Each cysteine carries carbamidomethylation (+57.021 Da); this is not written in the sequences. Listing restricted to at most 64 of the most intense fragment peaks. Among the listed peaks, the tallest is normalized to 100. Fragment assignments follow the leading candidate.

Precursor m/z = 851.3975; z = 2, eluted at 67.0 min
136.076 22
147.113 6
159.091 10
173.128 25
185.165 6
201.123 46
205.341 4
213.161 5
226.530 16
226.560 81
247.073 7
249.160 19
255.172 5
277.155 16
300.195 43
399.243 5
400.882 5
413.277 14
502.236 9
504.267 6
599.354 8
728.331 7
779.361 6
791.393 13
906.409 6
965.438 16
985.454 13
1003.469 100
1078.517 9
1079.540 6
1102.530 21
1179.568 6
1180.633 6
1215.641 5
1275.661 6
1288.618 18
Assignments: y1 (147.113) | y4 (504.267) | y9 (965.438) | y10 (1078.517) | y11 (1179.568) | b2 (277.155) | a2 (249.160) | imm Y (136.076)
Shortlist: {"YLMDTLGSSTEDLEK": "very likely, 90%"}
Modified residues: none
Formula: C72H116N16O29S
Calculated monoisotopic mass: 1700.7815 Da
Precursor error: -0.6 ppm
Matched intensity: 17%
Bond coverage: 6 of 14
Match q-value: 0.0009
Protein: Eukaryotic translation initiation factor 3 subunit F (FOMPIDRAFT_1151491, S8F2J7)
Location: 250-264
Stretches of unproven order: Y1-L2, M3-D4, G7-E11, D12-E14
Probable co-eluting peptide: TVVIWVPDSGNGTVEK (2+, m/z 850.95): b2 (201.123) | b4 (413.277) | b5 (599.354) | y9 (906.409) | y10 (1003.469) | y11 (1102.530) | y12 (1288.618)

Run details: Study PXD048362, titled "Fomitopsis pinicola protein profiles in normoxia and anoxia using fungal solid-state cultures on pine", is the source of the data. Sample: Fomitopsis pinicola. Digestion: trypsin. Data acquired on Orbitrap Exploris 480.